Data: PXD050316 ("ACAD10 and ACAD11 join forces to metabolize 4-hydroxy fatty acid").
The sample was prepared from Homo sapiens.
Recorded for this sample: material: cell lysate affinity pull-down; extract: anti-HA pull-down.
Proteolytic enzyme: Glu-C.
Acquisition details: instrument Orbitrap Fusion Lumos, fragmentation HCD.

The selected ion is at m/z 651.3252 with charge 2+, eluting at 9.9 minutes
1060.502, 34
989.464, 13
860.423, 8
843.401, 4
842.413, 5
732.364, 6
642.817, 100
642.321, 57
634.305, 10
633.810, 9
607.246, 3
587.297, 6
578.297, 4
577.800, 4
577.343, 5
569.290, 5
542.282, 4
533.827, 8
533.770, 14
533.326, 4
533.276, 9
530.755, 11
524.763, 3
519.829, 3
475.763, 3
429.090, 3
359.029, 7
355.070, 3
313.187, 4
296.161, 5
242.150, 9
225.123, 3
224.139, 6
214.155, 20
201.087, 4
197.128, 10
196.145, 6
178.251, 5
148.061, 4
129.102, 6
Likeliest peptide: QLAEQNRKDAE 99%
Modified residues: none; Formula: C52H88N18O21; Monoisotopic mass: 1300.6371 Da; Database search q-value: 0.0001; Order taken from the database: N6-D9
Assigned peaks: 642.82: precursor-NH3^2+; 642.32: precursor-H2O^2+; 1060.50: y9; 214.16: a2; 533.77: b9-NH3^2+; 989.46: y8; 530.76: y9^2+; 242.15: b2; 533.28: b9-H2O^2+; 860.42: y7; 732.36: y6; 587.30: y10^2+; 224.14: b2-H2O; 842.41: y7-H2O; 296.16: b3-NH3; 569.29: b10-NH3^2+; 578.30: y10-H2O^2+; 542.28: b9^2+; 577.80: b10^2+; 313.19: b3; 201.09: y2-H2O; 148.06: y1; 843.40: y7-NH3; 225.12: b2-NH3; 475.76: b8-H2O^2+